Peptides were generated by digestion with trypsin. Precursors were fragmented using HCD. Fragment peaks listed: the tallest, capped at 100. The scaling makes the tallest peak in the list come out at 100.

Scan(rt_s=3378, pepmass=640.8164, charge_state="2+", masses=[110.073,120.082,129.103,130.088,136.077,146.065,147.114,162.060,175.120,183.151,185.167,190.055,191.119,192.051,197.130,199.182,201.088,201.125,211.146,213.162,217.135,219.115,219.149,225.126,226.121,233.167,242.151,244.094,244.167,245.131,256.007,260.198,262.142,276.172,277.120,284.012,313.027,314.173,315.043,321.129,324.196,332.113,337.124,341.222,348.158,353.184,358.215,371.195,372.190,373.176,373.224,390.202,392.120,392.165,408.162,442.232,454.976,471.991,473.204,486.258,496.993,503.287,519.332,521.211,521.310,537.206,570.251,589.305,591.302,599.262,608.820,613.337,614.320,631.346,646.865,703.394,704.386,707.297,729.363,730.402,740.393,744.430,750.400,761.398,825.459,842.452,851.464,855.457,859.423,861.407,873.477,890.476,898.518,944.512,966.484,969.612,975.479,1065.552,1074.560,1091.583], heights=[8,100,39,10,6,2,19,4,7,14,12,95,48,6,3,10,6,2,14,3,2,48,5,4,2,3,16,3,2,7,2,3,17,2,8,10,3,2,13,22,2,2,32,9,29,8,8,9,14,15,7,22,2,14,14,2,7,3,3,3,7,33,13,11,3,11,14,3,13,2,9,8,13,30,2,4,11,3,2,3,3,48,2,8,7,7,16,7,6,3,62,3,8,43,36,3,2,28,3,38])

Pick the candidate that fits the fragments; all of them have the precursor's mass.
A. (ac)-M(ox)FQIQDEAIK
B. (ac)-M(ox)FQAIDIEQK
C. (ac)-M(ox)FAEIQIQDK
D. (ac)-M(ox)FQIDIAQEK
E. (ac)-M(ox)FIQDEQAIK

Candidate C. Counting the matched b and y ions gives 6 for A, 5 for B, 13 for C, 5 for D and 6 for E.

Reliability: 0.99
Fragment matches:
F immonium: 120.082
y1-H2O: 129.103
y1-NH3: 130.088
y1: 147.114
a1: 162.060
b1: 190.055
internal-FA-CO: 191.119
internal-AE: 201.088
internal-FA: 219.115
internal-IQ: 242.151
internal-QD: 244.094
y2: 262.142
internal-AEI: 314.173
b2: 337.124
internal-FAE: 348.158
internal-EIQ-H2O: 353.184
internal-EIQ: 371.195
y3-H2O: 372.190
y3-NH3: 373.176
y3: 390.202
b3: 408.162
internal-AEIQ: 442.232
b4-CH4SO: 473.204
y4-NH3: 486.258
y4: 503.287
b4: 537.206
p-CH4SO++: 608.820
y5-H2O: 613.337
y5-NH3: 614.320
y5: 631.346
y6: 744.430
y7-H2O: 855.457
y7: 873.477
y8: 944.512
y9-NH3: 1074.560
y9: 1091.583